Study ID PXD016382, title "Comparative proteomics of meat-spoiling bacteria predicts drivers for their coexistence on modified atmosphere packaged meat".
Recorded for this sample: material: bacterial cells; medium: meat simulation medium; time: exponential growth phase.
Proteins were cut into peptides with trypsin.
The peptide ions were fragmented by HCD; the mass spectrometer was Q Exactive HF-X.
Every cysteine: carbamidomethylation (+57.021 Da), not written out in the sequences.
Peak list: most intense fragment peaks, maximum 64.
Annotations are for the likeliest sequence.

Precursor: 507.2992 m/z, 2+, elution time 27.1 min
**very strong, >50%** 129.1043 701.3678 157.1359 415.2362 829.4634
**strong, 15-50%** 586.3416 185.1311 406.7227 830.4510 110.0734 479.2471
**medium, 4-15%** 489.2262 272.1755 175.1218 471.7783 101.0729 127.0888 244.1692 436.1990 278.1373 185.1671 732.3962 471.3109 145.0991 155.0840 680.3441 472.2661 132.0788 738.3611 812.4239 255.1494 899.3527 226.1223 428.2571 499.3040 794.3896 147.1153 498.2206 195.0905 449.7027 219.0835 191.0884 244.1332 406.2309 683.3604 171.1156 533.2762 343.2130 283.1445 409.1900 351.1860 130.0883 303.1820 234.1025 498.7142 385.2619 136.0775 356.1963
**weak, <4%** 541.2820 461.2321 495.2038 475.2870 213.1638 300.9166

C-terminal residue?
Arginine, R.

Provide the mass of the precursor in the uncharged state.
1012.584 Da, from (m/z − 1.00728) × 2.

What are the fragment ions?
a2 157.1359
y1 175.1218
b2 185.1311
internal KD 244.1332
y2-NH3 255.1494
y2 272.1755
y6++ 351.1860
y3 385.2619
y7-H2O++ 406.2309
y7-NH3++ 406.7227
y7++ 415.2362
b4 428.2571
y8++ 471.7783
y4 499.3040
y5 586.3416
y6-H2O 683.3604
y6 701.3678
y7 829.4634

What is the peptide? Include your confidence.
- AIKDSNLPR	almost certain

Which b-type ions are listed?
b2 and b4.